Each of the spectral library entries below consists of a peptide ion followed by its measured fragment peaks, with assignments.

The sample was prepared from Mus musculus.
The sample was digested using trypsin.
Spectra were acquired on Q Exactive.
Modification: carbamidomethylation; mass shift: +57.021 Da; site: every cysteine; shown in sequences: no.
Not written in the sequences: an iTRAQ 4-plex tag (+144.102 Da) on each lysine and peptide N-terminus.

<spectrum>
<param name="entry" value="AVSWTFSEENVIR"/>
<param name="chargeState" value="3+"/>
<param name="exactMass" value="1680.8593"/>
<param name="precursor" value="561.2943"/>
<mass_to_charge>102.0550 110.0710 120.0810 130.0650 136.0760 145.1080 158.0920 159.0920 166.0860 171.0760 175.1190 188.1510 189.0870 216.0970 216.1450 217.0810 221.1280 241.0820 244.0920 246.1590 271.1760 280.6680 287.2190 288.2030 291.2150 314.0980 315.2150 331.1250 355.1250 377.1710 384.2360 387.2710 402.2460 404.1640 404.2980 405.1680 460.1670 501.3140 504.2440 531.2660 542.3070 559.2370 570.3140 588.3260 612.3460 616.3540 630.3580 644.3470 662.3490 670.3650 671.3640 689.3750 714.3910 741.3880 759.3990 828.4180 829.3980 846.4320 861.4210 877.4800 974.4710 976.4530 976.5490 993.5000</mass_to_charge>
<h>5 8 100 32 15 16 5 16 4 3 35 5 8 4 14 5 4 3 5 3 6 4 5 13 15 4 19 4 3 3 17 6 23 5 4 8 5 23 13 14 20 4 10 10 5 4 29 12 3 4 33 13 3 4 24 6 9 64 4 5 7 22 8 17</h>
<annotation>"imm. E" "" "imm. F" "" "" "whole tag" "y1-NH3+" "imm. W" "" "" "y1+" "a1+" "internal SE-CO" "internal EN-CO" "b1+" "internal SE" "" "" "internal EN" "" "y2-NH3+" "" "a2+" "y2+" "" "" "b2+" "" "" "" "b3-H2O+" "y3+" "b3+" "" "" "" "internal SEEN" "y4+" "" "" "" "" "b4-H2O+" "b4+" "y5-H2O+" "" "y5+" "" "" "" "b5-H2O+" "b5+" "" "y6-H2O+" "y6+" "y7-H2O+" "y7-NH3+" "y7+" "" "" "" "" "" "y8+"</annotation>
</spectrum>
Certainty: 99%